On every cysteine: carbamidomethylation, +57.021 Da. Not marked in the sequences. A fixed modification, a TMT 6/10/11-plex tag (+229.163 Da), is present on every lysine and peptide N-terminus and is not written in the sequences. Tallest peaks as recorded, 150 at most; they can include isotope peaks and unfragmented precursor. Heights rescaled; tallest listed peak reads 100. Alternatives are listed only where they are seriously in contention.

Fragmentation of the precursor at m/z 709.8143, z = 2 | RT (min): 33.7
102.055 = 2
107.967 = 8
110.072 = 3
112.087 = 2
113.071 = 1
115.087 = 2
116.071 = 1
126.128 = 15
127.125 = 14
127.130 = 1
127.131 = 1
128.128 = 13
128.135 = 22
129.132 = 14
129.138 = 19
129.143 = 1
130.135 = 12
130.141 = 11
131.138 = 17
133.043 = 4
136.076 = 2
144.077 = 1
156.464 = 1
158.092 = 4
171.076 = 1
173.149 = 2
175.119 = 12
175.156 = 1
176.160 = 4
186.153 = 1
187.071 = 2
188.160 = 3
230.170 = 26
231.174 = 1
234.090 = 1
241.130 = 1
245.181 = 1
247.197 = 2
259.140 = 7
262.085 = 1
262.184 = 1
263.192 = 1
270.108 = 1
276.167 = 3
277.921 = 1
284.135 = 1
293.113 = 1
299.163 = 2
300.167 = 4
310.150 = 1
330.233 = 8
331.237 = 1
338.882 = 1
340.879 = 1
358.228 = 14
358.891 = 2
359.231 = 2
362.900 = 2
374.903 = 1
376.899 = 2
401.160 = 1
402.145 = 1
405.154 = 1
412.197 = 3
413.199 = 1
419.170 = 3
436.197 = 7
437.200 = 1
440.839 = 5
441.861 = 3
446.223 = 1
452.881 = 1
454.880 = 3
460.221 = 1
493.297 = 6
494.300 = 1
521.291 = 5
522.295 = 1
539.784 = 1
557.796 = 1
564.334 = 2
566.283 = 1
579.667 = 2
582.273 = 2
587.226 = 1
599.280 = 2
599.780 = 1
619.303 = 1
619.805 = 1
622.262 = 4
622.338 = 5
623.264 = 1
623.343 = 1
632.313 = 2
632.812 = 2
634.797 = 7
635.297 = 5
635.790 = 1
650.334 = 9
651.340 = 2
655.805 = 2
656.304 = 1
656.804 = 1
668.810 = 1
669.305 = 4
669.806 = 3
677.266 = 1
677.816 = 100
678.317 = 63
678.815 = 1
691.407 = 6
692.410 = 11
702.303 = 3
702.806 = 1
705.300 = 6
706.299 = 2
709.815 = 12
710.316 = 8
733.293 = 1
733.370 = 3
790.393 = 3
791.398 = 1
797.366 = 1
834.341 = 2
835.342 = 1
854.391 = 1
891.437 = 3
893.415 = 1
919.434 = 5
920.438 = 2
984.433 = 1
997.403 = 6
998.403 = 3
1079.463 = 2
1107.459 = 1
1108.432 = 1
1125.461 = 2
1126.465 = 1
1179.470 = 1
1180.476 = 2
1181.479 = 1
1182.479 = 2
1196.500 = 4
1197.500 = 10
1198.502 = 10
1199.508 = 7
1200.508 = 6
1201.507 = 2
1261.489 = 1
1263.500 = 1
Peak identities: 175.119 -> y1; 276.167 -> y2; 436.197 -> y3; 622.262 -> y5; 358.228 -> b1; 521.291 -> b2; 650.334 -> b3; 797.366 -> b4; 854.391 -> b5; 158.092 -> y1-NH3; 259.140 -> y2-NH3; 419.170 -> y3-NH3; 705.300 -> y6-CH4SO; 834.341 -> y7-CH4SO; 997.403 -> y8-CH4SO; 733.370 -> b4-CH4SO; 790.393 -> b5-CH4SO; 919.434 -> b6-CH4SO; 1079.463 -> b7-CH4SO; 1125.461 -> b7-H2O; 330.233 -> a1; 493.297 -> a2; 622.338 -> a3; 677.816 -> precursor-CH4SO 2+; 709.815 -> precursor 2+; 102.055 -> imm. E; 112.087 -> imm. R-NH3; 133.043 -> imm. C(cam); 136.076 -> imm. Y; 230.170 -> cleaved tag; 126.128 -> reporter ion; 127.125 -> reporter ion; 127.130 -> reporter ion; 127.131 -> reporter ion; 128.128 -> reporter ion; 128.135 -> reporter ion; 129.132 -> reporter ion; 129.138 -> reporter ion; 129.143 -> reporter ion; 130.135 -> reporter ion; 130.141 -> reporter ion; 131.138 -> reporter ion; 231.174 -> cleaved tag iso1; 331.237 -> a1 iso1; 359.231 -> b1 iso1; 437.200 -> y3 iso1; 494.300 -> a2 iso1; 522.295 -> b2 iso1; 623.264 -> y5 iso1; 623.343 -> a3 iso1; 651.340 -> b3 iso1; 678.317 -> precursor-CH4SO 2+ iso1; 678.815 -> precursor-CH4SO 2+ iso2; 706.299 -> y6-CH4SO iso1; 710.316 -> precursor 2+ iso1; 791.398 -> b5-CH4SO iso1; 835.342 -> y7-CH4SO iso1; 920.438 -> b6-CH4SO iso1; 998.403 -> y8-CH4SO iso1; 1126.465 -> b7-H2O iso1
Interpretation: QYEM[+15.9949]GECTR
Conf.: almost certain
Also possible: none found
Mods: oxidation on M4 | Elemental formula: C54[13C]4H92N15[15N]O21S2 | Theoretical neutral mass: 1417.6169 Da | Intensity explained: 72% | Precursor neutral mass: 1417.614 Da | Order taken from the database: none

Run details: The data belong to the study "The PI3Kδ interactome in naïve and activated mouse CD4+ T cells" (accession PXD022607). Species: Mus musculus. Recorded for this sample: material: CD4+ T cell blasts; extract: streptavidin affinity purification; mixed: p110δ-AviTag vs control pull-down, unstimulated vs TCR-stimulated. The sample was digested using trypsin. Instrument: Q Exactive Plus; fragmentation: HCD.